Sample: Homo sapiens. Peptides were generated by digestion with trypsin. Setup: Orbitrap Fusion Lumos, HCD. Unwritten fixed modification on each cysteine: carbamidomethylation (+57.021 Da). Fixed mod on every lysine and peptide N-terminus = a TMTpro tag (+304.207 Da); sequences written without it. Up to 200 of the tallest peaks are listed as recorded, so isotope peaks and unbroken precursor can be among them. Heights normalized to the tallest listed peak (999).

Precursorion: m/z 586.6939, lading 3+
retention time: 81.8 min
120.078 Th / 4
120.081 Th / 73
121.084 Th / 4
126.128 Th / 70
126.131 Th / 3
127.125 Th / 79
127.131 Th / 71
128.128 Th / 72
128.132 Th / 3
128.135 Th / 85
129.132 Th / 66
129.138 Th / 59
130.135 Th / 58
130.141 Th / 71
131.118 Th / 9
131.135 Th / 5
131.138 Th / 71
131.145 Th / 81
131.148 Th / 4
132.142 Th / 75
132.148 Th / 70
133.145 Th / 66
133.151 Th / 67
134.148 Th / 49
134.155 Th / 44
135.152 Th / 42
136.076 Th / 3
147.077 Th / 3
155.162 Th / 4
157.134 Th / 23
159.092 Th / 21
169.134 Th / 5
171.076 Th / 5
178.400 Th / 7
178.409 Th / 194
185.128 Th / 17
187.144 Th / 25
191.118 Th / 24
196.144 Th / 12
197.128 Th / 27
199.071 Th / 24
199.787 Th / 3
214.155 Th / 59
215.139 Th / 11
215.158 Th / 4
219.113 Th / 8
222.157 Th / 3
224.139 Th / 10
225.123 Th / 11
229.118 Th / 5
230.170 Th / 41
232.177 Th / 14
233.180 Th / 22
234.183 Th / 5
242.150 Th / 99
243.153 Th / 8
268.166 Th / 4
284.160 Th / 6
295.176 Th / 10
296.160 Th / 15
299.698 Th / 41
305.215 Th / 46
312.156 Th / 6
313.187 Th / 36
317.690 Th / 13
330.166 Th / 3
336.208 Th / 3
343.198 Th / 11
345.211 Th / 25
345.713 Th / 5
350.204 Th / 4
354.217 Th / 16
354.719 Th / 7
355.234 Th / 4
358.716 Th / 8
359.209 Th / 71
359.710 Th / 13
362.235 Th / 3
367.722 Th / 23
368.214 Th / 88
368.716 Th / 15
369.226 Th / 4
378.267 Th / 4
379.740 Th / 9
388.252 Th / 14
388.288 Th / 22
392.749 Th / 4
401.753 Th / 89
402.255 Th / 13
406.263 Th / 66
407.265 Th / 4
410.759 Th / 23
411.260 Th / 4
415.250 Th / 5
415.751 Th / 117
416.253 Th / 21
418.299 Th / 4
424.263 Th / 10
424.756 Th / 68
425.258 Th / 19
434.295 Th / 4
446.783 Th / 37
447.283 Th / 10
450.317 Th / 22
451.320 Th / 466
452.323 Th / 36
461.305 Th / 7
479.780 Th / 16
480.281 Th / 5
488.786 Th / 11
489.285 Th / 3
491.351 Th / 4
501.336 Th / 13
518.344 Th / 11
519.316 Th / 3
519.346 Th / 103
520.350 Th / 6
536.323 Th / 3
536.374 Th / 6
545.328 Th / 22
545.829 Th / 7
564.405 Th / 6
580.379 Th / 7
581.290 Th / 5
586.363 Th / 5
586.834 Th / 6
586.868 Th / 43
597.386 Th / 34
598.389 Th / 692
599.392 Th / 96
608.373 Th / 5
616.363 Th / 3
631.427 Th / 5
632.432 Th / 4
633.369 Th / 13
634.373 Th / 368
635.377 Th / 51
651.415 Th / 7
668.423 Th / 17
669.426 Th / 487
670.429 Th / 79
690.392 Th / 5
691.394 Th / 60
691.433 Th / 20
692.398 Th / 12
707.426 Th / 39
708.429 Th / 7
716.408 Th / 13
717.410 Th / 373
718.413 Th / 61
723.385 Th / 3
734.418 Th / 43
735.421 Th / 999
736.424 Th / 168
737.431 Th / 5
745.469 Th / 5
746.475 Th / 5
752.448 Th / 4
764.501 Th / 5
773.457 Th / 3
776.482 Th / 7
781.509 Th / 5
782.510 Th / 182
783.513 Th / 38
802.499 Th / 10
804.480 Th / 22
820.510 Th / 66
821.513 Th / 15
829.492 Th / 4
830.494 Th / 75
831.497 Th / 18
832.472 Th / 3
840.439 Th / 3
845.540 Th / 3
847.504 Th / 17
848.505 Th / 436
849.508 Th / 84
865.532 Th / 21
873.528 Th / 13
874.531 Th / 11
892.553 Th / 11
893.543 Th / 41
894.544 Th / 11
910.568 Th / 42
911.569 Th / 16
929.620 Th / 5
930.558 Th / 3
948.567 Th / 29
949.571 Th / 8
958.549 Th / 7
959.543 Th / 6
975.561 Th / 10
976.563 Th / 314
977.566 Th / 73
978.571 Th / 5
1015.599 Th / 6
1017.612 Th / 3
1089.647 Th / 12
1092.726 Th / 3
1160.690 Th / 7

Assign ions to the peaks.
y(1) +K 451.320, y(2) +F 598.389, y(2) 2+ 299.698, y(3) +A 669.426, y(4) +L 782.510, y(5) +Q 910.568, b(1) +T 406.263, b(2) +L 519.346, b(3) +D 634.373, b(4) +T 735.421, b(5) +I 848.505, b(6) +Q 976.563, b(7) +L 1089.647, b(8) +A 1160.690, y(1)-NH3 434.295, y(2)-H2O 580.379, y(3)-H2O 651.415, y(4)-H2O 764.501, y(5)-NH3 893.543, b(2)-H2O 501.336, b(3)-H2O 616.363, b(4)-H2O 717.410, b(5)-H2O 830.494, b(6)-H2O 958.549, a(1) 378.267, a(2) 491.351, a(4) 707.426, a(5) 820.510, a(6) 948.567, internal-LA-CO 157.134, internal-LA 185.128, internal-TI-CO 187.144, internal-AF-CO 191.118, internal-TI-H2O 197.128, internal-IQ-CO 214.155, internal-TI 215.139, internal-AF 219.113, internal-LD 229.118, internal-IQ 242.150, internal-LDT-H2O 312.156, internal-QLA 313.187, internal-LDT 330.166, internal-TIQ 343.198, internal-IQL 355.234, F immonium 120.081, tag ion 305.215, reporter ion 126.128, reporter ion 126.131, reporter ion 127.125, reporter ion 127.131, reporter ion 128.128, reporter ion 128.132, reporter ion 128.135, reporter ion 129.132, reporter ion 129.138, reporter ion 130.135, reporter ion 130.141, reporter ion 131.135, reporter ion 131.138, reporter ion 131.145, reporter ion 131.148, reporter ion 132.142, reporter ion 132.148, reporter ion 133.145, reporter ion 133.151, reporter ion 134.148, reporter ion 134.155, reporter ion 135.152, F immonium iso1 121.084, internal-IQ-CO iso1 215.158, internal-IQ iso1 243.153, b(1) iso1 407.265, y(1) iso1 452.323, b(2) iso1 520.350, y(2) iso1 599.392, b(3) iso1 635.377, y(3) iso1 670.429, a(4) iso1 708.429, b(4)-H2O iso1 718.413, b(4) iso1 736.424, b(4) iso2 737.431, y(4) iso1 783.513, a(5) iso1 821.513, b(5)-H2O iso1 831.497, b(5) iso1 849.508, y(5)-NH3 iso1 894.544, y(5) iso1 911.569, a(6) iso1 949.571, b(6) iso1 977.566, b(6) iso2 978.571

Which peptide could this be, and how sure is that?
TLDTIQLAFK
Confidence: almost certain, 99%

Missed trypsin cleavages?
Zero missed sites.